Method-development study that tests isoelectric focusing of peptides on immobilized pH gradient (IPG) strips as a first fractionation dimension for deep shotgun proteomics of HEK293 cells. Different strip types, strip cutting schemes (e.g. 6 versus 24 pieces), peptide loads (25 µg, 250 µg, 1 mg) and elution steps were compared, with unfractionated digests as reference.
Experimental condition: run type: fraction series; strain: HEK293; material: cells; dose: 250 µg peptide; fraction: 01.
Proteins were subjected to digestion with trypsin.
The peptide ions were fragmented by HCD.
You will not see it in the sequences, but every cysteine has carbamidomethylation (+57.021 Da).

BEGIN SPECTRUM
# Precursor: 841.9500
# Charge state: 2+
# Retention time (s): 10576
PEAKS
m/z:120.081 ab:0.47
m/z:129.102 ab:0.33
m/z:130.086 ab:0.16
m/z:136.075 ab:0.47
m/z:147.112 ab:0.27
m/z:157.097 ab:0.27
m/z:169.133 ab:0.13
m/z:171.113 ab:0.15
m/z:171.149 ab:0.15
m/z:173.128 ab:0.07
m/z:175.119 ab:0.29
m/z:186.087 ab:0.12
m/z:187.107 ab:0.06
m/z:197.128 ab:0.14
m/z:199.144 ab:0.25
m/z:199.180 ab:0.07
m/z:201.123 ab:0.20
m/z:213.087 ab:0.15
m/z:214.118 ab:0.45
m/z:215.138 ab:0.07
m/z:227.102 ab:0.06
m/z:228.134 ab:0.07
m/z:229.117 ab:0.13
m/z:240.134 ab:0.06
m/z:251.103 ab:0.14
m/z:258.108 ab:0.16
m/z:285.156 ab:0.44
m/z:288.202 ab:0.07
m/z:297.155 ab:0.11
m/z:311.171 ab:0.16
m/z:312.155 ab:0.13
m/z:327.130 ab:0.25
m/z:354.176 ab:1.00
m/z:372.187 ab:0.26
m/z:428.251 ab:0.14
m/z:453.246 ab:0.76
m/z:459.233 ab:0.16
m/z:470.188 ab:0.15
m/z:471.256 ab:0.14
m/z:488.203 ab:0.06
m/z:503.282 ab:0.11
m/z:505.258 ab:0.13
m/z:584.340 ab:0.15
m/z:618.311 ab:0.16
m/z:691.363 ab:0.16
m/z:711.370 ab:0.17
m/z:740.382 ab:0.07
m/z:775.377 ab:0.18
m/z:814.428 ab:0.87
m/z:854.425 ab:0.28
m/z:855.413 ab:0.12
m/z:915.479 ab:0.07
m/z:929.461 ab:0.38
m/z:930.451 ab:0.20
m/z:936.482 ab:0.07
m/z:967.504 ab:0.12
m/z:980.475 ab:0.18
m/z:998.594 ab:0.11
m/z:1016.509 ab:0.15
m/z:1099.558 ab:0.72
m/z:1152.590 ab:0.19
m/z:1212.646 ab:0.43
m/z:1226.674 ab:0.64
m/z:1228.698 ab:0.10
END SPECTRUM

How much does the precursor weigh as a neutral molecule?
(m/z − 1.00728) × 2 = 1681.885 Da.

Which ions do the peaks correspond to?
y1 +K 147.11
y4 +ENI 503.28
y5 +D 618.31
y7 +PV 814.43
y8 +D 929.46
y10 +GI 1099.56
y11 +I 1212.65
b1 +(carb)-L 157.10
b2 +G 214.12
b3 +A 285.16
b4 +S 372.19
b5 +V 471.26
b6 +I 584.34
y1-17 130.09
y13-17^2 691.36
b4-18 354.18
b5-18 453.25
a1 129.10
internal-PV-28 169.13
internal-IG 171.11
internal-SV 187.11
internal-PV 197.13
internal-ID-28 201.12
internal-DP 213.09
internal-NI 228.13
internal-ID 229.12
internal-DPV 312.16

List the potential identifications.
(carb)-LGASVIGIDPVDENIK
Reliability: 0.99
Close rivals: none close

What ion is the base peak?
It is b4-18 at m/z 354.176: the first 4 residues (LGAS), charge 1+ after loss of water.

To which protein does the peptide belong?
Ubiquinone biosynthesis O-methyltransferase, mitochondrial (COQ3, Q9NZJ6), residues 167 to 182.

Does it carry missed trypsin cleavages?
Zero missed sites.